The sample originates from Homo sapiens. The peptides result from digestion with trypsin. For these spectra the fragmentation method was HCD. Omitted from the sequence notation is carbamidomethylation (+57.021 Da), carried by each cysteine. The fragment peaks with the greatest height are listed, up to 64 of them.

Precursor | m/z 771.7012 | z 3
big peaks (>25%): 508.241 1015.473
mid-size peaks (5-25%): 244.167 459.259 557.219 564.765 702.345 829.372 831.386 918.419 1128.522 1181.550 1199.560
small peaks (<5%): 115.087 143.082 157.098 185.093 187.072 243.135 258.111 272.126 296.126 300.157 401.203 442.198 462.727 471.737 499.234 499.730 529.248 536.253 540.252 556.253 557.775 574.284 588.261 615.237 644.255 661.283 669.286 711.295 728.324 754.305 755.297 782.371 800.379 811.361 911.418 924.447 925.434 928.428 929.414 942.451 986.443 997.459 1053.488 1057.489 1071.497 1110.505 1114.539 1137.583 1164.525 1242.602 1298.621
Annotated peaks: 244.167: y2+ | 459.259: y4+ | 574.284: y5+ | 702.345: y6+ | 831.386: y7+ | 918.419: y8+ | 1015.473: y9+ | 508.241: y9++ | 1114.539: y10+ | 557.775: y10++ | 1242.602: y12+ | 143.082: b2+ | 272.126: b3+ | 615.237: b7+ | 728.324: b8+ | 829.372: b9+ | 942.451: b10+ | 1071.497: b11+ | 1128.522: b12+ | 1199.560: b13+ | 1298.621: b14+ | 997.459: y9-H2O+ | 499.234: y9-H2O++ | 499.730: y9-NH3++ | 711.295: b8-NH3+ | 811.361: b9-H2O+ | 924.447: b10-H2O+ | 925.434: b10-NH3+ | 1053.488: b11-H2O+ | 1110.505: b12-H2O+ | 1181.550: b13-H2O+ | 115.087: a2+ | 157.098: int(PS-CO) | 185.093: int(PS) | 187.072: int(EG) | 243.135: int(LE) | 258.111: int(EQ) | 300.157: int(LEG) | 401.203: int(TLEG) | 442.198: int(PSEQ) | 557.219: int(PSEQD) | 644.255: int(PSEQDS)
ID: AAENGN[Deamidated]GLTLEGAVPSEQDSQPK - tentative, 50%; else AAEN[Deamidated]GNGLTLEGAVPSEQDSQPK - tentative, 45%
The doubt is over which residue is modified.
Protein's organism: Homo sapiens